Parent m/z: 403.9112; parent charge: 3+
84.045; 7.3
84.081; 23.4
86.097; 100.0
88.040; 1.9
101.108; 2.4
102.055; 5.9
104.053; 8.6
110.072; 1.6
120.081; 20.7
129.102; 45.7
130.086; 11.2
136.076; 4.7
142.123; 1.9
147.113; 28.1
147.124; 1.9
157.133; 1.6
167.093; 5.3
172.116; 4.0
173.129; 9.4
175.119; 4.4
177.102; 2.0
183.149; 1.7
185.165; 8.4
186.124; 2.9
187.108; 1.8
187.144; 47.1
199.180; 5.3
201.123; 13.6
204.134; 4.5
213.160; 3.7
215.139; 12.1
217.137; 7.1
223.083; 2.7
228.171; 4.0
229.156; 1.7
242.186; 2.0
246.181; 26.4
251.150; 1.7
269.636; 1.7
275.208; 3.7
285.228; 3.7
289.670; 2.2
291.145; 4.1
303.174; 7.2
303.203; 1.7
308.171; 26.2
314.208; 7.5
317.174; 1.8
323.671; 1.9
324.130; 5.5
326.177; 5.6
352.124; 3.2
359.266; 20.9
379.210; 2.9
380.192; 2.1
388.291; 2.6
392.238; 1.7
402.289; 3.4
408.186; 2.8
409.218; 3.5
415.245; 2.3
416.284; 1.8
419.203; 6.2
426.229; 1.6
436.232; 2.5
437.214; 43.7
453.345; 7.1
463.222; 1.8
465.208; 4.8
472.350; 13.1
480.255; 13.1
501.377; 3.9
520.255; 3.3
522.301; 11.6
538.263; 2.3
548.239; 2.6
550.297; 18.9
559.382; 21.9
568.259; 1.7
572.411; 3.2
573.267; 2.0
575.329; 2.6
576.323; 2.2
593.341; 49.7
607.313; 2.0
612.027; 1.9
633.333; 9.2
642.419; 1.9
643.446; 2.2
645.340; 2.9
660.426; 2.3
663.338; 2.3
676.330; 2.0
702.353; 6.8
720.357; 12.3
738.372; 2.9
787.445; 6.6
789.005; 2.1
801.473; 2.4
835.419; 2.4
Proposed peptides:
1. IH[+57.0215]ELTSLIVK | 0.60
2. [+57.0215]-IHELTSLIVK | 0.15
Observed mass: 1208.712 Da
Interpreted peaks (first sequence):
147.113  y1
246.181  y2
359.266  y3
472.350  y4
559.382  y5
660.426  y6
308.171  b2
437.214  b3
550.297  b4
326.177  b5^2+
738.372  b6
426.229  b7^2+
129.102  y1-18
130.086  y1-17
228.171  y2-18
229.156  y2-17
642.419  y6-18
419.203  b3-18
633.333  b5-18
317.174  b5-18^2+
720.357  b6-18
409.218  a3
522.301  a4
173.129  internal SL-28
185.165  internal IV-28
187.144  internal LT-28
201.123  internal SL
213.160  internal IV
215.139  internal LT
314.208  internal SLI
324.130  internal H[+57.0215]E
538.263  internal H[+57.0215]ELT
84.045  imm(E-18)
84.081  imm(K-17)
86.097  imm(L/I)
101.108  imm(K)
102.055  imm(E)
110.072  imm(H)

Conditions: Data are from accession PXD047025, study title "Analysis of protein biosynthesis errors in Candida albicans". Species: Candida albicans. The study develops mass spectrometry and bioinformatics pipelines to detect low-level amino acid misincorporation across the Candida albicans proteome. It compares a wild-type strain with an engineered strain that misincorporates leucine at high levels at CUG codons. Each lysate was split into 8 gel fractions, and the fractions were reinjected using exclusion lists. The sample: strain: T0; genotype: wild type; material: cells; medium: YPD; time: exponential phase (OD 1.0-1.5). Digestion protease: trypsin. Measurements were performed with Q Exactive as the instrument.